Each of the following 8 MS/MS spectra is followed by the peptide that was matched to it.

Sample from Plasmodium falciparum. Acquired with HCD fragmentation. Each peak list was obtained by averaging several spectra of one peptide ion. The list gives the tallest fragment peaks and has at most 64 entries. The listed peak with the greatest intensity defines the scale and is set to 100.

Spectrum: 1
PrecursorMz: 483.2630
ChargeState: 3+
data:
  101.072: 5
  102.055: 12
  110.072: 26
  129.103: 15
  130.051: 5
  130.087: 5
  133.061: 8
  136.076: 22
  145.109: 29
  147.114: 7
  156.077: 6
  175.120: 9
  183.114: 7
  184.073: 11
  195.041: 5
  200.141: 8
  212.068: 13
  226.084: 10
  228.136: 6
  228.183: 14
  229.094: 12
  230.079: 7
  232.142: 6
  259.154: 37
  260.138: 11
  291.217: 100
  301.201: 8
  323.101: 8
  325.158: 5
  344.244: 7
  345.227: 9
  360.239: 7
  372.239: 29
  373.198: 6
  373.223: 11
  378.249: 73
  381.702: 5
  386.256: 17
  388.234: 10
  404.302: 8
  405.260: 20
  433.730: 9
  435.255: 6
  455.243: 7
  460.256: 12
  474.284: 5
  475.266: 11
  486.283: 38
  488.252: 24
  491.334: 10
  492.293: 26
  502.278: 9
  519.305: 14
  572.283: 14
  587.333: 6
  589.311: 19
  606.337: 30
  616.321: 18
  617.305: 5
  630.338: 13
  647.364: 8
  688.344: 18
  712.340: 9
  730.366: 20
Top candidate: [iTRAQ4plex]-NINENINNSK[iTRAQ4plex] (firm, 99%)
Intensity explained: 48%
Bonds covered: 7 of 9
Order not fixed by the main ion series: E4-I6
Identified fragments: 102.055 immonium E | 145.109 cleaved tag | 200.141 int IN-28 | 228.136 int IN | 229.094 int NN | 259.154 b1 | 291.217 y1 | 344.244 a2 | 360.239 y2-18 | 372.239 b2 | 378.249 y2 | 474.284 y3-18 | 475.266 y3-17 | 486.283 b3 | 492.293 y3 | 589.311 y4-17 | 606.337 y4 | 712.340 b5-17

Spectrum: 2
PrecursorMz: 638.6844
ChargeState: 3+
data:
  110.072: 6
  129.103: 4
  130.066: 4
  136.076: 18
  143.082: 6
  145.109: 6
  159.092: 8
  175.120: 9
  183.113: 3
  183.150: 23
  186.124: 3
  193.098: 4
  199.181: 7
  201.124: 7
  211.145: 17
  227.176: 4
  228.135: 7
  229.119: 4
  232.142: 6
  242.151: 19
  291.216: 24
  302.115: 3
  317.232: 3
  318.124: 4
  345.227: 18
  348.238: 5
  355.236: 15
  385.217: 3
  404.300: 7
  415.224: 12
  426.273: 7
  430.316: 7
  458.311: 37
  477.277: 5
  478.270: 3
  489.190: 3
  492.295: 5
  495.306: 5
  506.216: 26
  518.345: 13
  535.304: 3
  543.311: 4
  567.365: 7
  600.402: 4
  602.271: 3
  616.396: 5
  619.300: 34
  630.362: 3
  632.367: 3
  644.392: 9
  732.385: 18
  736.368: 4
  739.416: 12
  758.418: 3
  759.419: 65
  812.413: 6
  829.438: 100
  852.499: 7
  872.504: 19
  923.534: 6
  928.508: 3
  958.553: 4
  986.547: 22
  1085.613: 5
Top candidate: [iTRAQ4plex]-SILWDLNVPLLGNC[Carbamidomethyl]R (firm, 99%)
Intensity explained: 70%
Bonds covered: 12 of 14
Order not fixed by the main ion series: G12-C14
Identified fragments: 145.109 cleaved tag | 159.092 immonium W | 175.120 y1 | 183.150 int PL-28 | 199.181 int IL-28 | 201.124 int DL-28 | 211.145 int PL | 227.176 int IL | 228.135 int LN | 229.119 int DL | 232.142 b1 | 302.115 int WD | 317.232 a2 | 318.124 y2-17 | 345.227 b2 | 415.224 y7^2 | 430.316 a3 | 458.311 b3 | 489.190 y4-17 | 506.216 y4 | 602.271 y5-17 | 616.396 a4 | 619.300 y5 | 644.392 b4 | 732.385 y6 | 759.419 b5 | 812.413 y7-17 | 829.438 y7 | 872.504 b6 | 928.508 y8 | 958.553 a7 | 986.547 b7 | 1085.613 b8

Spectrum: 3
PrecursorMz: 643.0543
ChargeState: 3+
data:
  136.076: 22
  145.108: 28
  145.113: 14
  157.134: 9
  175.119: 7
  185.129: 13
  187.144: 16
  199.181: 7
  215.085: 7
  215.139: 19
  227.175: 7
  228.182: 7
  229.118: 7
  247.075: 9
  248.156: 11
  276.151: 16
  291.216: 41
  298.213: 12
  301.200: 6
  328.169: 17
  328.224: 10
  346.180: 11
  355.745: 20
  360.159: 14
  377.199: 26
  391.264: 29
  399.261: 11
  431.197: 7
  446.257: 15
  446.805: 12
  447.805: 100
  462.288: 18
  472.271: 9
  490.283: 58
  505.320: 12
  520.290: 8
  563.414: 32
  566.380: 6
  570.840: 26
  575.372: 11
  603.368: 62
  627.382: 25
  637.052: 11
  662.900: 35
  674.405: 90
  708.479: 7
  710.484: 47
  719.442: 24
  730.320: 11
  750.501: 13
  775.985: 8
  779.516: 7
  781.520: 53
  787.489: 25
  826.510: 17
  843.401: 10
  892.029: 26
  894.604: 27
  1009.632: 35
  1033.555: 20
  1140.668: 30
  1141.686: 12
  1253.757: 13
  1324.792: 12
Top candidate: [iTRAQ4plex]-MTLLALMDLAFK[iTRAQ4plex]K[iTRAQ4plex] (firm, 99%)
Intensity explained: 85%
Bonds covered: 12 of 12
Order not fixed by the main ion series: none
Identified fragments: 145.108 cleaved tag | 157.134 int LA-28 | 185.129 int LA | 187.144 int TL-28 | 199.181 int LL-28 | 215.139 int TL | 227.175 int LL | 229.118 int DL | 247.075 int MD | 248.156 a1 | 276.151 b1 | 291.216 y1 | 298.213 int LLA | 328.224 int TLL | 355.745 y3^2 | 360.159 int LMD | 377.199 b2 | 391.264 y4^2 | 399.261 int TLLA | 431.197 int ALMD | 447.805 y5^2 | 462.288 a3 | 472.271 b3-18 | 490.283 b3 | 505.320 y6^2 | 563.414 y2 | 570.840 y7^2 | 575.372 a4 | 603.368 b4 | 627.382 y8^2 | 637.052 precursor-18^3 | 662.900 y9^2 | 674.405 b5 | 710.484 y3 | 719.442 y10^2 | 775.985 y11^2 | 781.520 y4 | 787.489 b6 | 826.510 y12^2 | 894.604 y5 | 1009.632 y6 | 1033.555 b8 | 1140.668 y7 | 1141.686 y7+i | 1253.757 y8 | 1324.792 y9

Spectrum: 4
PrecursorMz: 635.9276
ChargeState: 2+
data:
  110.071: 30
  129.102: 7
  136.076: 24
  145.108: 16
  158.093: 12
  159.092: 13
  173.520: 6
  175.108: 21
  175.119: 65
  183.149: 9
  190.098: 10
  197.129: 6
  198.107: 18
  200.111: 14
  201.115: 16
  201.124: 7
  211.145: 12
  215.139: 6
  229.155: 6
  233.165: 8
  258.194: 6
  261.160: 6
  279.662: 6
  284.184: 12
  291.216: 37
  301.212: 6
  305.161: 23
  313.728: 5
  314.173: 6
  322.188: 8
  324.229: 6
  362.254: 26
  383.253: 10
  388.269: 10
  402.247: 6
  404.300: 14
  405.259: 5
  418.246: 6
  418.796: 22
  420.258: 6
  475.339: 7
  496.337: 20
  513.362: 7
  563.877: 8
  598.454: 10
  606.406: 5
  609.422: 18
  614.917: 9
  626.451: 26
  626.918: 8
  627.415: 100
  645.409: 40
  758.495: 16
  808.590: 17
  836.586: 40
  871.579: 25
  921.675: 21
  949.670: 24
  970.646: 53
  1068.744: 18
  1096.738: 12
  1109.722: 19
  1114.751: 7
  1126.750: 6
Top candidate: [iTRAQ4plex]-RVLLPLIFR (firm, 99%)
Intensity explained: 67%
Bonds covered: 8 of 8
Order not fixed by the main ion series: none
Identified fragments: 145.108 cleaved tag | 158.093 y1-17 | 175.119 y1 | 183.149 int LP-28 | 211.145 int LP | 233.165 int IF-28 | 261.160 int IF | 301.212 b1 | 305.161 y2-17 | 313.728 b4^2 | 322.188 y2 | 324.229 int LLP | 362.254 b5^2 | 383.253 b2-17 | 418.246 y3-17 | 418.796 b6^2 | 475.339 b7^2 | 496.337 b3-17 | 513.362 b3 | 598.454 a4 | 609.422 b4-17 | 626.451 b4 | 626.918 precursor-18^2 | 627.415 precursor-17^2 | 645.409 y5 | 758.495 y6 | 808.590 a6 | 836.586 b6 | 871.579 y7 | 921.675 a7 | 949.670 b7 | 970.646 y8 | 1068.744 a8 | 1096.738 b8

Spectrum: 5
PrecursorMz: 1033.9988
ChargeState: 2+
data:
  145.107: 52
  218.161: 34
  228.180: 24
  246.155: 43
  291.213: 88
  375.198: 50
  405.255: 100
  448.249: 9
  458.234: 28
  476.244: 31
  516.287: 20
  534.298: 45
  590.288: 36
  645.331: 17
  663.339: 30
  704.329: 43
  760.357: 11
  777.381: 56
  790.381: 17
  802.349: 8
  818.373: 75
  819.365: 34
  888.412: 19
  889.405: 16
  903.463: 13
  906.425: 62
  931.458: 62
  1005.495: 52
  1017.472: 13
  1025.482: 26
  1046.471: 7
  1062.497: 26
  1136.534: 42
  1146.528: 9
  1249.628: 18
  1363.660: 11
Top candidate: [iTRAQ4plex]-TETNNNLMVENEENK[iTRAQ4plex] (firm, 99%)
Intensity explained: 95%
Bonds covered: 14 of 14
Order not fixed by the main ion series: none
Identified fragments: 145.107 cleaved tag | 218.161 a1 | 246.155 b1 | 291.213 y1 | 375.198 b2 | 405.255 y2 | 448.249 a3 | 458.234 b3-18 | 476.244 b3 | 516.287 y3-18 | 534.298 y3 | 590.288 b4 | 645.331 y4-18 | 663.339 y4 | 704.329 b5 | 760.357 y5-17 | 777.381 y5 | 790.381 a6 | 818.373 b6 | 819.365 b6+i | 888.412 y6-18 | 889.405 y6-17 | 903.463 a7 | 906.425 y6 | 931.458 b7 | 1005.495 y7 | 1025.482 precursor-17^2 | 1062.497 b8 | 1136.534 y8 | 1249.628 y9 | 1363.660 y10

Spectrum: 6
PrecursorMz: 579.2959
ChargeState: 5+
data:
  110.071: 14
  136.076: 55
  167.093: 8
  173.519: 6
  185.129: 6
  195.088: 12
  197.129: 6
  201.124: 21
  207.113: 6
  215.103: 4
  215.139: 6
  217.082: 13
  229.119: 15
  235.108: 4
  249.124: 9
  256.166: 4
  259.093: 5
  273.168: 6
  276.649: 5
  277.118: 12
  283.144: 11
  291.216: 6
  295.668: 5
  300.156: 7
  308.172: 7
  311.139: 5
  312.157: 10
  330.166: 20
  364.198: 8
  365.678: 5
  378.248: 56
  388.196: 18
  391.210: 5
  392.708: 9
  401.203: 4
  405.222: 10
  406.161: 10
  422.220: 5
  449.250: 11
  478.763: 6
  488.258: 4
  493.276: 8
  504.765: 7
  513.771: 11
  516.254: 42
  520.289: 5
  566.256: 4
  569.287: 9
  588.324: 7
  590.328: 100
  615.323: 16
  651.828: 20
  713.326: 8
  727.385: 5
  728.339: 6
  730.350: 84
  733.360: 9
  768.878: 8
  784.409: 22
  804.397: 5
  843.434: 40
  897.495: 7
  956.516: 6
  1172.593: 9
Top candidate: [iTRAQ4plex]-QDQVDILTDLAAYFEEIGHPDSK[iTRAQ4plex] (firm, 99%)
Intensity explained: 94%
Bonds covered: 20 of 22
Order not fixed by the main ion series: T8-D9, F14-E15
Identified fragments: 110.071 immonium H | 136.076 immonium Y | 167.093 int GH-28 | 185.129 int LA | 195.088 int GH | 197.129 int LT-18 | 201.124 int DI-28 | 207.113 int AY-28 | 215.103 int VD | 215.139 int LT | 217.082 int TD | 229.119 int DI | 235.108 int AY | 249.124 int FE-28 | 256.166 int LAA | 259.093 int EE | 273.168 b1 | 277.118 int FE | 283.144 int YF-28 | 291.216 y1 | 295.668 y4^2 | 300.156 int DLA | 308.172 int IGH | 311.139 int YF | 312.157 int LTD-18 | 330.166 int LTD | 364.198 y5^2 | 378.248 y2 | 388.196 b2 | 392.708 y6^2 | 401.203 int TDLA | 405.222 int IGHP | 406.161 int FEE | 449.250 y7^2 | 488.258 a3 | 493.276 y3 | 504.765 y8-18^2 | 513.771 y8^2 | 516.254 b3 | 569.287 y9-18^2 | 590.328 y4 | 615.323 b4 | 651.828 y10^2 | 713.326 b5-17 | 727.385 y5 | 730.350 b5 | 733.360 y11^2 | 768.878 y12^2 | 784.409 y6 | 804.397 y13^2 | 843.434 b6 | 897.495 y7 | 956.516 b7 | 1172.593 b9

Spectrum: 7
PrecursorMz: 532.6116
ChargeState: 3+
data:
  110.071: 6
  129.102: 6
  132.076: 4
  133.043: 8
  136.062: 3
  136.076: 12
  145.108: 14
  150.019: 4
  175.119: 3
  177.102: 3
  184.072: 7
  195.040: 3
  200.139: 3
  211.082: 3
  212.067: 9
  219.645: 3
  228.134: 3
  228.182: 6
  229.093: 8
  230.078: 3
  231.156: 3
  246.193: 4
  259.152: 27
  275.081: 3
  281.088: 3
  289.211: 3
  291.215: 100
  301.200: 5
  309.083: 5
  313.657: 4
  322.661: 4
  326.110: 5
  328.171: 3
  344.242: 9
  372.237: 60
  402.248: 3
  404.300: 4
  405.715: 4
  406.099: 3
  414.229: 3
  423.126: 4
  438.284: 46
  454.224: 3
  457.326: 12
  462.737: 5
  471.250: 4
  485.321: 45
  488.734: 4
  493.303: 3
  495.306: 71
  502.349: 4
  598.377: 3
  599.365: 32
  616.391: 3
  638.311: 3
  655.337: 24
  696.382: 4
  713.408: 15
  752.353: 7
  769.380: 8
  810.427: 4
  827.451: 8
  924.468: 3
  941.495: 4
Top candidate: [iTRAQ4plex]-NLLNNNNC[Carbamidomethyl]GFK[iTRAQ4plex] (firm, 99%)
Intensity explained: 78%
Bonds covered: 10 of 10
Order not fixed by the main ion series: none
Identified fragments: 133.043 immonium C(cam) | 145.108 cleaved tag | 200.139 int LN-28 | 219.645 y2^2 | 228.134 int LN | 229.093 int NN | 231.156 a1 | 259.152 b1 | 275.081 int NC[Carbamidomethyl] | 291.215 y1 | 328.171 y4^2 | 344.242 a2 | 372.237 b2 | 438.284 y2 | 457.326 a3 | 485.321 b3 | 495.306 y3 | 599.365 b4 | 638.311 y4-17 | 655.337 y4 | 696.382 b5-17 | 713.408 b5 | 752.353 y5-17 | 769.380 y5 | 810.427 b6-17 | 827.451 b6 | 924.468 b7-17 | 941.495 b7

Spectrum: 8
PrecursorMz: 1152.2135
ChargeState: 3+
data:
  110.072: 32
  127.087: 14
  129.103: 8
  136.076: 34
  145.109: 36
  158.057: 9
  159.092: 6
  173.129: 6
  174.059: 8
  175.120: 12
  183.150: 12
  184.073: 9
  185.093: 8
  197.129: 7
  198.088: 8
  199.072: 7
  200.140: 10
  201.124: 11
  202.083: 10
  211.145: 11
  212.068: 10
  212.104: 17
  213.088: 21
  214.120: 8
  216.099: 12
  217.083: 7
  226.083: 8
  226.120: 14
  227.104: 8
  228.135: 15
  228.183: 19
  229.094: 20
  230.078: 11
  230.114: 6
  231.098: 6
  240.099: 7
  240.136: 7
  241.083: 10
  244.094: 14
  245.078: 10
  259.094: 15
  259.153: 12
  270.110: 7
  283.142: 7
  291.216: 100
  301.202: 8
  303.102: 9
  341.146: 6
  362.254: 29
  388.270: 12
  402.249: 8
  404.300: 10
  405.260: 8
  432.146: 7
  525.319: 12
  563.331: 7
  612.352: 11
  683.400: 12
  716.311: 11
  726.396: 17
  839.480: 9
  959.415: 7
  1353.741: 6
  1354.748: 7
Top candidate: [iTRAQ4plex]-NNNNDNEK[iTRAQ4plex]NDDNNNFGFFSLINSYAK[iTRAQ4plex] (good, 90%)
Intensity explained: 33%
Bonds covered: 8 of 25
Order not fixed by the main ion series: N2-D5, N6-L20
Identified fragments: 136.076 immonium Y | 145.109 cleaved tag | 259.153 b1 | 291.216 y1 | 362.254 y2 | 525.319 y3 | 612.352 y4 | 716.311 b5 | 726.396 y5 | 839.480 y6